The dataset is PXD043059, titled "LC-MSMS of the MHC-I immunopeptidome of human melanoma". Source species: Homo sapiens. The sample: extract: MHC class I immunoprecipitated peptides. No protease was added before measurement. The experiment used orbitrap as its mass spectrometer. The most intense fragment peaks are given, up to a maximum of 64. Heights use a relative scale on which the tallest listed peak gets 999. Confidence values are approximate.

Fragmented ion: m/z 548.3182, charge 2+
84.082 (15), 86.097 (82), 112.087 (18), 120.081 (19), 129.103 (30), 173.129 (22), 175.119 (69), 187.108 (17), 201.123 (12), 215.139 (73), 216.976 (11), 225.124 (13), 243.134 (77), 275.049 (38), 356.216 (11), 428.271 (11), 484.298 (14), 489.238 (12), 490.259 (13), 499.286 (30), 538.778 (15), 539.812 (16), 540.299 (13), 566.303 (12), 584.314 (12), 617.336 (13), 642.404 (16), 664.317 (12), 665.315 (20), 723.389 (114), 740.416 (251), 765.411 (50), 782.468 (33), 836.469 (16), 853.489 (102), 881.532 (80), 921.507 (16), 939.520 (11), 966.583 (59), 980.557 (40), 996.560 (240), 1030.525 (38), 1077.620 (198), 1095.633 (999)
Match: EILPSQPRR
Chance of being right: 99%
Competing matches: -
Calculated mass: 1094.6196 Da
Cleavages seen: 7 of 8
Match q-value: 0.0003
Neutral mass: 1094.622 Da
Fragment annotation:
86.10: imm. L/I
112.09: imm. R-17
175.12: y1
215.14: a2
225.12: b2-18
243.13: b2
356.22: b3
428.27: y3
539.81: precursor-17^2
540.30: b5
566.30: internal PSQPR
723.39: y6-17
740.42: y6
765.41: b7
836.47: y7-17
853.49: y7
921.51: b8
966.58: y8